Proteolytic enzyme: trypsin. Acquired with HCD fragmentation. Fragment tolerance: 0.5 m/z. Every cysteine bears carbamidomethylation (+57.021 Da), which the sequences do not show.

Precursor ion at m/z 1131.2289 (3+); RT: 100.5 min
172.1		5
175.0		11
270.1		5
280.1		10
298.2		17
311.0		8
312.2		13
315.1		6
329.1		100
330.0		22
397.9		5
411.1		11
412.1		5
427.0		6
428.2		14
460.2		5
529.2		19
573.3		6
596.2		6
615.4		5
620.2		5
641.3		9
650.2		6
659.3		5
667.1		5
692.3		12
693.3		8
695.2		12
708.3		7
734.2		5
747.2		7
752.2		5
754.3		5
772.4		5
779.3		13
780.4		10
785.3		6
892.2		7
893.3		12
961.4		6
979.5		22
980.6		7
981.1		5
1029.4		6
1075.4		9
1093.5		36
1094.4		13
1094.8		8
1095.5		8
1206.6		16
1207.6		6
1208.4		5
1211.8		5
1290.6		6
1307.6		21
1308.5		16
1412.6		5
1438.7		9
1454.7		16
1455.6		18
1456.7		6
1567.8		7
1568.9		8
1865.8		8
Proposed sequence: GSQYCVSCSAVNTLPSIIFTINSISYTVPGR, probability 0.99
Mods: only the fixed ones; Mass error: +1.8 ppm; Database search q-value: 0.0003; Precursor neutral mass: 3390.665 Da
Identified fragments: y1 175.0, y3 329.1, y4 428.2, y5 529.2, y6 692.3, y7 779.3, y9 979.5, y10 1093.5, y11 1206.6, y12 1307.6, y13 1454.7, y14 1567.8, b5 596.2, b6 695.2, b9 1029.4, y3-H2O 311.0, y3-NH3 312.2, y4-NH3 411.1, y10-H2O 1075.4, y12-NH3 1290.6, a7 754.3, y10 iso1 1094.4, y11 iso1 1207.6, y12 iso1 1308.5, y14 iso1 1568.9